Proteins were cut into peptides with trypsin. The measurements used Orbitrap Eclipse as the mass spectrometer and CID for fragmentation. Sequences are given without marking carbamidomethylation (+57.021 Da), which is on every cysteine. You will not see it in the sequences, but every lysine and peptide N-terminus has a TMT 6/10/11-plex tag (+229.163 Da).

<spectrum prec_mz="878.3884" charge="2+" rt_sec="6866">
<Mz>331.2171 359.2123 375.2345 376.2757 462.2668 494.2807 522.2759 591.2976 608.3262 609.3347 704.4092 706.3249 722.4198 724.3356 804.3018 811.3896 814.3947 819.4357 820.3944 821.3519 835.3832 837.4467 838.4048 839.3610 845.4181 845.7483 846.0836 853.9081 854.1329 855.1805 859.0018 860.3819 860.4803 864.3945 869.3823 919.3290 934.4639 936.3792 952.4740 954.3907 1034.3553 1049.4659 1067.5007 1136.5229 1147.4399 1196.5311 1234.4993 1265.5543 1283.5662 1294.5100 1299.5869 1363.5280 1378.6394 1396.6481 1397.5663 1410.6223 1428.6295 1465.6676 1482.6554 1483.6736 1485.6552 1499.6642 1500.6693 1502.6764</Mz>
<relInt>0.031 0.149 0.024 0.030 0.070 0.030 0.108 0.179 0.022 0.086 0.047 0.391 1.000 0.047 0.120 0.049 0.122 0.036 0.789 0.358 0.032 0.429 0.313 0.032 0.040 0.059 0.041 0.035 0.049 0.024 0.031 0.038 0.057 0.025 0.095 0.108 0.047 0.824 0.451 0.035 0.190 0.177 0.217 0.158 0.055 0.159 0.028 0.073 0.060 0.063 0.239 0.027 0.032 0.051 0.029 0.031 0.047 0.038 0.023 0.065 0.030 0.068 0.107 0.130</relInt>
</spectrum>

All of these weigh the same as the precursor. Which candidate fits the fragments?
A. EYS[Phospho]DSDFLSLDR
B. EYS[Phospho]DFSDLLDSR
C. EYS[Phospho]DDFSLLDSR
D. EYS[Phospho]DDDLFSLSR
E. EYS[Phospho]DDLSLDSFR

D.

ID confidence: near certain
Assignments:
y6+	722.42
b6-H3PO4+	936.38
y8+	952.47
y7+	837.45
b4-H3PO4+	706.32
b5-H3PO4+	821.35
y11-H3PO4+	1299.59
y9+	1067.50
b6+	1034.36
b3-H3PO4+	591.30
b7-H3PO4+	1049.47
b8-H3PO4+	1196.53
y10-H3PO4+	1136.52
b1+	359.21
b4+	804.30
b5+	919.33
b2+	522.28
precursor-H2O++	869.38
y5+	609.33
y4+	462.27
b11-H3PO4+	1483.67
b8+	1294.51
b9-H3PO4+	1283.57
b7+	1147.44
b10-H3PO4+	1396.65
y6-H2O+	704.41
y8-H2O+	934.46
y7-H2O+	819.44
a1+	331.22
a2+	494.28
y11+	1397.57
y10+	1234.50
b9-H2O+	1363.53
y3+	375.23